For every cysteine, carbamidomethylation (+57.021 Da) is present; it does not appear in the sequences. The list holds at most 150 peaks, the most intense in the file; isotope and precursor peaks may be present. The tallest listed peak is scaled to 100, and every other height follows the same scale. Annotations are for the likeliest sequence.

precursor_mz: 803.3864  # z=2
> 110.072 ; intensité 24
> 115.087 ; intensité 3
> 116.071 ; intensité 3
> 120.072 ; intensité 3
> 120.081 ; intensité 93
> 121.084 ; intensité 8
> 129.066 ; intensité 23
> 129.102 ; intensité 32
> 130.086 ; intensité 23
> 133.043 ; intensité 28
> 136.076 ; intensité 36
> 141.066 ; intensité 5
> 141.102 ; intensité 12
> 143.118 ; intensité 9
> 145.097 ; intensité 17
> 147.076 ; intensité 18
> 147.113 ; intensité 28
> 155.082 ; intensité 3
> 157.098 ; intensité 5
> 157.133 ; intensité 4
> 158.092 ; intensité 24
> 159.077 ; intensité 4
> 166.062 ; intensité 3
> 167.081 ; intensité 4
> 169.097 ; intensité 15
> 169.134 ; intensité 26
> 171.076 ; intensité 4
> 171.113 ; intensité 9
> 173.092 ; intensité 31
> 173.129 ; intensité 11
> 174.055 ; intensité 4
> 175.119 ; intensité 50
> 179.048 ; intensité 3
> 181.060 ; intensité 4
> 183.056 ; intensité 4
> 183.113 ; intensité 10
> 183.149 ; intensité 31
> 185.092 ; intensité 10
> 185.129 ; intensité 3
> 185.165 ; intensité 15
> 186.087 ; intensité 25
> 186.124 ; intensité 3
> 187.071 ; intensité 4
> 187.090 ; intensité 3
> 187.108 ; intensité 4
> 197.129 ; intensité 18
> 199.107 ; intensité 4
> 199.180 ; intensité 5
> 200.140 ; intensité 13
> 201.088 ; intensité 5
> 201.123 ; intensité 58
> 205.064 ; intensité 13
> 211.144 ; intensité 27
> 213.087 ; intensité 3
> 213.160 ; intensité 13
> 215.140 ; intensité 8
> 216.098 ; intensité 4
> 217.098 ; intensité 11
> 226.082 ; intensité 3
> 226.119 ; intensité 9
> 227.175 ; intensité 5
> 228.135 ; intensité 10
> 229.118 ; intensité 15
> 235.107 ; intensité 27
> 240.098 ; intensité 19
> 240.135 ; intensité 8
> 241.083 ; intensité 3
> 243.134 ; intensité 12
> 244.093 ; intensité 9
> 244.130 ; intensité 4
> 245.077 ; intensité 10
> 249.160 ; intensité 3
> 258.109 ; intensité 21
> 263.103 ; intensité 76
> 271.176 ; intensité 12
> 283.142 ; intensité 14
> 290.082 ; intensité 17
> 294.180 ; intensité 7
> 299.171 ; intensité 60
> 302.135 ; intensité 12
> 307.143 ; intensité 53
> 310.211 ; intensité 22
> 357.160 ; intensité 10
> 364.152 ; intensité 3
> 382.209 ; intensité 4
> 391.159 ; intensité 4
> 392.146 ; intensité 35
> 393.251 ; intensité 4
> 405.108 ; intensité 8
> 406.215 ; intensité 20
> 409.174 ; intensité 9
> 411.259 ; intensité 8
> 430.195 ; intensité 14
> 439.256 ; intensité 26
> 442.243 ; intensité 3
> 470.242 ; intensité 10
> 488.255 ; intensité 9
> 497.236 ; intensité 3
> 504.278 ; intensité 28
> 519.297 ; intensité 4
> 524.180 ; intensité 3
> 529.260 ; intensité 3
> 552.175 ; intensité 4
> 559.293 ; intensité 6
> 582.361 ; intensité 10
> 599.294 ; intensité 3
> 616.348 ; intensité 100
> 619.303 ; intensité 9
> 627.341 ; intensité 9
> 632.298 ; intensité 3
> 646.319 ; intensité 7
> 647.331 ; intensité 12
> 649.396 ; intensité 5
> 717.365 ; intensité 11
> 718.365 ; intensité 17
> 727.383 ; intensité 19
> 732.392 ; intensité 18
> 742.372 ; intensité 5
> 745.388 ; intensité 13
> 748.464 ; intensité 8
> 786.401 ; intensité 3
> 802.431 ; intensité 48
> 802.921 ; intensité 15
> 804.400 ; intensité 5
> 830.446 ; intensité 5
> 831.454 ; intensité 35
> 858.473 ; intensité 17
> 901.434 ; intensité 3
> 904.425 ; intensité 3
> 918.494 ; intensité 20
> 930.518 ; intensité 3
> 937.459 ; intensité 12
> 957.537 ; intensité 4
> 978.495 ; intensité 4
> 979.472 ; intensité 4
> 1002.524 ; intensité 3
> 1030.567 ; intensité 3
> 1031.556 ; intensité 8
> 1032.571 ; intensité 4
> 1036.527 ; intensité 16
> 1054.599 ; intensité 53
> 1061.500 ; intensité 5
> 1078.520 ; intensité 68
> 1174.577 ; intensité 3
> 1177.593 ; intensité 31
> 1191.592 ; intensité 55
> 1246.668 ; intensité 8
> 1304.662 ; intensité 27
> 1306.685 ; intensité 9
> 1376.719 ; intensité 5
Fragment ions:
imm F: 120.081
imm F isotope: 121.084
y1-H2O: 129.102
y1-NH3: 130.086
imm C(cam): 133.043
y1: 147.113
a2: 235.107
b2: 263.103
y2: 307.143
internal PVL: 310.211
internal CPV: 357.160
a3: 364.152
b3: 392.146
internal DEC: 405.108
y3: 406.215
internal PVLE: 439.256
internal CPVL: 470.242
y4: 519.297
a4: 524.180
b4: 552.175
y5: 616.348
y6-H2O: 727.383
y6: 745.388
y7: 858.473
y8: 957.537
y9: 1054.599
Assignment: FDECPVLEPLVCK [very strong]
Chemical formula: C71H112N16O22S2 | Error: +0.2 ppm | Share of listed intensity explained: 32% | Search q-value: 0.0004

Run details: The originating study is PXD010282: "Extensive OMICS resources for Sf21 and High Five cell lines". The study's record names Spodoptera frugiperda and Trichoplusia ni. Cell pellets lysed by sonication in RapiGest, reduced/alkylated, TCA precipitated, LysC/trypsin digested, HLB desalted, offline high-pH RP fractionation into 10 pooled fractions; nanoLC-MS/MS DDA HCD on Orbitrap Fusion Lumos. Digestion enzyme: trypsin. The software merged each recognised isotope cluster into one peak at charge 1.